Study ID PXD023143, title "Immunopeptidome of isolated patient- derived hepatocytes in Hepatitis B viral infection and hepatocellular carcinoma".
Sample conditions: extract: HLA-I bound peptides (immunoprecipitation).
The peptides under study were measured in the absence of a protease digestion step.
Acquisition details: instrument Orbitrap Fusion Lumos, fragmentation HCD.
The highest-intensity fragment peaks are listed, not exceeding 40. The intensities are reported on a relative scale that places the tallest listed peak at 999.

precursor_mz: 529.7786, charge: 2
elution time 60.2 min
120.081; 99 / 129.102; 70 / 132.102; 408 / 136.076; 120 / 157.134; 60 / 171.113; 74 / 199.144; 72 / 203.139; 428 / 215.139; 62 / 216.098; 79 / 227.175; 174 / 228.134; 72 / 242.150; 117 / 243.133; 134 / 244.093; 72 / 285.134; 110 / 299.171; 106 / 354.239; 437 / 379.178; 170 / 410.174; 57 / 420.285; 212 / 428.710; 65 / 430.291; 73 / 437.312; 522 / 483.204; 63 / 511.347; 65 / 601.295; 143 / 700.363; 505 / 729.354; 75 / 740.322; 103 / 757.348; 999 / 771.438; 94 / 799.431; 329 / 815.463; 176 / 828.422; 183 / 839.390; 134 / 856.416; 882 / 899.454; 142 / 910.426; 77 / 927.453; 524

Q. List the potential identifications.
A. NEDRLEVAL
Reliability: 0.99

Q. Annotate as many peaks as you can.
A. y1 = 132.102, y2 = 203.139, y7 = 815.463, b2 = 244.093, b6 = 757.348, b6++ = 379.178, b7 = 856.416, b7++ = 428.710, b8 = 927.453, b6-NH3 = 740.322, b7-NH3 = 839.390, b8-NH3 = 910.426, a2 = 216.098, a6 = 729.354, a7 = 828.422, a8 = 899.454, int VA = 171.113, int LE-CO = 215.139, int LE = 243.133

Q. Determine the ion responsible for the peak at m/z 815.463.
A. m/z 815.463 corresponds to y7, i.e. the last 7 residues (DRLEVAL), charge 1+.

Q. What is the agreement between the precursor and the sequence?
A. Compared with the calculated m/z (529.7775), the error amounts to +2.1 ppm.